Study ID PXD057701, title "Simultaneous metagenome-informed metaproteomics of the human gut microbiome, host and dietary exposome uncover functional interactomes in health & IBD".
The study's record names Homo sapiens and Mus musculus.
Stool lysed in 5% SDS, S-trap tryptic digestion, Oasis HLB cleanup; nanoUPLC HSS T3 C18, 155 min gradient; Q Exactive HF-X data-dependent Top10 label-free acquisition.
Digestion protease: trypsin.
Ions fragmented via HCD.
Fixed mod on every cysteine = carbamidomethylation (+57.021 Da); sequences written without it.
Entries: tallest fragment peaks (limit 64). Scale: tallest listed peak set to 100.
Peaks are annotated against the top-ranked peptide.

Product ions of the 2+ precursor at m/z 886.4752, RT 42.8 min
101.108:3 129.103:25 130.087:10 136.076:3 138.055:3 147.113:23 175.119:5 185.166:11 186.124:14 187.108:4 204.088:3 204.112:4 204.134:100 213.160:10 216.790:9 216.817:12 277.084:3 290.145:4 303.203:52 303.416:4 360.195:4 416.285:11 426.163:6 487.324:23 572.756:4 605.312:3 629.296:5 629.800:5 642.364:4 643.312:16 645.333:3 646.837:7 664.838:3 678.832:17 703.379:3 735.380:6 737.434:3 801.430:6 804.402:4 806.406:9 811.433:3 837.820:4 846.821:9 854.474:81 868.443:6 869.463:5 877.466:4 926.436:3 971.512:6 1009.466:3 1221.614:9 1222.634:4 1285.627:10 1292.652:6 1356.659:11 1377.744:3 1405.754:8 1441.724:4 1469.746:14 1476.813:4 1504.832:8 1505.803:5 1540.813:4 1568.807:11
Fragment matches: {"147.113": "y1", "204.134": "y2", "303.203": "y3", "416.285": "y4", "487.324": "y5", "971.512": "y10", "642.364": "y13(2+)", "213.160": "b2", "360.195": "b3", "645.333": "b6", "801.430": "b7", "1285.627": "b12", "643.312": "b12(2+)", "1356.659": "b13", "678.832": "b13(2+)", "1469.746": "b14", "735.380": "b14(2+)", "1568.807": "b15", "129.103": "y1-H2O", "130.087": "y1-NH3", "186.124": "y2-H2O", "187.108": "y2-NH3", "737.434": "b7-CH4SO", "1292.652": "b13-CH4SO", "185.166": "a2", "1540.813": "a15", "854.474": "p-CH4SO(2+)", "877.466": "p-H2O(2+)", "277.084": "int(M(ox)E)", "101.108": "Imm-K"}
Best hit: VLM(ox)EGVRPSNADALVGK (prob. 99%)
PTMs: oxidation on M3
Elemental formula: C75H130N22O25S
Error: +3.4 ppm
Intensity explained: 74%
Cleavages seen: 10 of 16
Protein: Complement C3 (C3, P01027)
Position in protein: 307-323
Stretches of unproven order: V1-L2, G5-V6, P8-D12